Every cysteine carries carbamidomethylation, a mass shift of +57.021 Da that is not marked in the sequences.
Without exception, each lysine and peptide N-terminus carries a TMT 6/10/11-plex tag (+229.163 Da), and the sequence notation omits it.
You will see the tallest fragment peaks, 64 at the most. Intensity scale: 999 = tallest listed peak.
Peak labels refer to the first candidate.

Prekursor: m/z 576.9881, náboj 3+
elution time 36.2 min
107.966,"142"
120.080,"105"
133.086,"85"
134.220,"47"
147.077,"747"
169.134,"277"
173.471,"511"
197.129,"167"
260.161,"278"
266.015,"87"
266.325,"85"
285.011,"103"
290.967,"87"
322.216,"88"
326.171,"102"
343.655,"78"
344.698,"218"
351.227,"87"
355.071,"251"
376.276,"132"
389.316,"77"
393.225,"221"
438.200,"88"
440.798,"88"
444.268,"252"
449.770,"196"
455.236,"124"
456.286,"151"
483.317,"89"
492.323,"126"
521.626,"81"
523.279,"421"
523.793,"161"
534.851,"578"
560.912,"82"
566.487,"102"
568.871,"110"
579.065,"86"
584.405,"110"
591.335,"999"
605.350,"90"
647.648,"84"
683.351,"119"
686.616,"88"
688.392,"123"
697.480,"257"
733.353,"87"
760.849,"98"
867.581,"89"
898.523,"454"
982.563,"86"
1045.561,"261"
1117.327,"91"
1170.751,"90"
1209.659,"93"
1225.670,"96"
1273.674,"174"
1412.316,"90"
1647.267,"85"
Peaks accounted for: 147.077 is y1 | 260.161 is y2 | 456.286 is y4 | 444.268 is b2 | 591.335 is b3 | 688.392 is b4 | 898.523 is b6 | 1045.561 is b7 | 1273.674 is b9 | 326.171 is int. VEP | 455.236 is int. PPLM(ox) | 120.080 is immonium F
Proposed peptide: VDFPPLM(ox)VEPVLQ - confident
Formula: C78[13C]4H130N15[15N]O22S
Calculated mass: 1727.9371 Da
Cleavages seen: 8 of 12
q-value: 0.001
Termini: one end was not made by the enzyme
Stretches of unproven order: V1-D2, P5-L6, V8-E9, P10-V11

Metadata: This sample is of Chlamydomonas reinhardtii origin. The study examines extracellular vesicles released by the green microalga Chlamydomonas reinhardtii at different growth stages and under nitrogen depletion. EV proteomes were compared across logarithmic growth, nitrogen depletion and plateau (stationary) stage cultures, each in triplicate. Experimental condition: material: extracellular vesicles from culture medium. The proteins were cleaved with trypsin. Recorded with HCD fragmentation (instrument: Orbitrap Fusion).